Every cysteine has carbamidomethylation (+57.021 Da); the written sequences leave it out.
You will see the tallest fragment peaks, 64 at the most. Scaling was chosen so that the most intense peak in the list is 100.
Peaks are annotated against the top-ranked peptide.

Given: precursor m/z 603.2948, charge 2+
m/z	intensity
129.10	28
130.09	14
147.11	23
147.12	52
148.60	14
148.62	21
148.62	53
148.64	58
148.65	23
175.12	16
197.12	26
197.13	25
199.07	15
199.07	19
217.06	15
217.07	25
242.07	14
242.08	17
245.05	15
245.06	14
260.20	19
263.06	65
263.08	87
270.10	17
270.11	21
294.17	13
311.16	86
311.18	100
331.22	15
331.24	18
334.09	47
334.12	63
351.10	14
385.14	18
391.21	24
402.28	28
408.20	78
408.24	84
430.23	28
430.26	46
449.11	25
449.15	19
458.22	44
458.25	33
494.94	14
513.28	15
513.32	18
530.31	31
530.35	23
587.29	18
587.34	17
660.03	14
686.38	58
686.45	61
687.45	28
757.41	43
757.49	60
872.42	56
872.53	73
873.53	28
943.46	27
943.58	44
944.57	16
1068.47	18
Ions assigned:
263.08 → b_2
872.53 → y_9
334.12 → b_3
686.45 → y_7
757.49 → y_8
147.12 → y_1
943.58 → y_10
530.31 → y_5
129.10 → y_1-H2O
873.53 → y_9 iso1
687.45 → y_7 iso1
402.28 → y_4
449.11 → b_4
260.20 → y_2
331.24 → y_3
513.32 → y_5-NH3
944.57 → y_10 iso1
245.05 → b_2-H2O
Peptide matches:
- M[Oxidation]DADAGVQAALK, 0.99
Modifications: oxidation on M1
Calculated monoisotopic mass: 1204.5758 Da
Precursor mass error: -0.6 ppm
Matched intensity: 32%
Backbone bonds with an ion: 9 of 11
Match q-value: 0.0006
Precursor neutral mass: 1204.575 Da
Stretches of unproven order: M1-D2, G6-V7

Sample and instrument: The protein sample was treated with trypsin for digestion. The data come from Orbitrap Fusion Lumos. The fragment scans are low resolution (about ±0.5 m/z).